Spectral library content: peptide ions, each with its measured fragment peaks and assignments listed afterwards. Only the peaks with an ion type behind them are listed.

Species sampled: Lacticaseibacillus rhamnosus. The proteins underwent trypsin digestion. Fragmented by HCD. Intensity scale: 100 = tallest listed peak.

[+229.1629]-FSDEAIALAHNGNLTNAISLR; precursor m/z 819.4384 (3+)
110.07 / 100 = immonium H
175.12 / 24 = y1
230.17 / 30 = tag ion
579.30 / 28 = b3
708.34 / 15 = b4
774.45 / 27 = y7
779.38 / 95 = b5
892.46 / 53 = b6
963.50 / 86 = b7
1058.60 / 56 = y10
1076.58 / 42 = b8
1147.62 / 41 = b9
How sure: 0.99

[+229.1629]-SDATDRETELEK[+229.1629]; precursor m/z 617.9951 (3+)
230.17 / 100 = tag ion
317.20 / 8 = b1
376.28 / 42 = y1
432.23 / 18 = b2
438.22 / 9 = b6(2+)
505.32 / 28 = y2
567.32 / 25 = y7(2+)
611.99 / 11 = parent-H2O(3+)
710.88 / 24 = y10(2+)
719.34 / 20 = b5
738.85 / 9 = b11(2+)
747.44 / 10 = y4
858.41 / 8 = b6-NH3
How sure: 0.99

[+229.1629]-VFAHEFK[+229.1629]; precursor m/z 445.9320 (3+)
110.07 / 100 = immonium H
120.08 / 4 = immonium F
230.17 / 12 = tag ion
239.11 / 2 = internal HE-CO
262.17 / 1 = y2(2+)
267.11 / 3 = internal HE
301.24 / 4 = a1
329.24 / 9 = b1
342.71 / 20 = b4(2+)
376.28 / 24 = y1
395.23 / 7 = y4(2+)
407.23 / 12 = b5(2+)
439.93 / 4 = parent-H2O(3+)
448.31 / 2 = a2
476.31 / 26 = b2
519.35 / 9 = a3
523.34 / 42 = y2
547.34 / 70 = b3
634.38 / 5 = y3-H2O
652.39 / 32 = y3
656.41 / 2 = a4
684.40 / 5 = b4
789.45 / 2 = y4
813.44 / 1 = b5
How sure: 0.99